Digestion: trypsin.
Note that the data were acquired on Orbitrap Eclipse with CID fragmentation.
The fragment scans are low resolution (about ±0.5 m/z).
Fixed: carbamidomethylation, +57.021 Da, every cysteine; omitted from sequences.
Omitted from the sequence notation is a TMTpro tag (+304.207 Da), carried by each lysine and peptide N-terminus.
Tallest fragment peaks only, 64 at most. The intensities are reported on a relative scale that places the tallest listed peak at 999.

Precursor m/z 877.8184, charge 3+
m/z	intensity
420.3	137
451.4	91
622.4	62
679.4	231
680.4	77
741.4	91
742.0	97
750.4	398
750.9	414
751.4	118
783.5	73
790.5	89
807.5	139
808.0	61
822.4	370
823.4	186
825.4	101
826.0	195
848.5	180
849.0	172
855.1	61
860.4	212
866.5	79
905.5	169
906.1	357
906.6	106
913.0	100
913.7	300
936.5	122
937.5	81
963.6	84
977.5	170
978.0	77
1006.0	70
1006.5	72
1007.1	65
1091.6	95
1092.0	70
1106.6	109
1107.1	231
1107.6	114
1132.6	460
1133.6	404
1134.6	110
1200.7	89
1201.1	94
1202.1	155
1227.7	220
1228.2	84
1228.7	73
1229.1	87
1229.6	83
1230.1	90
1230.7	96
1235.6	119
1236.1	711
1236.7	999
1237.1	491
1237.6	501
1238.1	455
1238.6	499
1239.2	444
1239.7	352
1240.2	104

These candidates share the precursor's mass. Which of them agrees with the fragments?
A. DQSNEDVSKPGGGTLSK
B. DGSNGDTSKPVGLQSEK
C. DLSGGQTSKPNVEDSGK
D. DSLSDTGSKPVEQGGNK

Answer D: DSLSDTGSKPVEQGGNK.

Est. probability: 99%
Annotated peaks:
451.4 y1
622.4 y3
679.4 y4
807.5 y5
936.5 y6
1132.6 y8
855.1 y11++
1006.5 y14++
1106.6 y16++
420.3 b1
822.4 b5
750.9 b9++
848.5 b11++
913.0 b12++
977.5 b13++
741.4 b9-H2O++
905.5 y12++ or b6-H2O
680.4 y4 iso1
823.4 b5 iso1
937.5 y6 iso1
1133.6 y8 iso1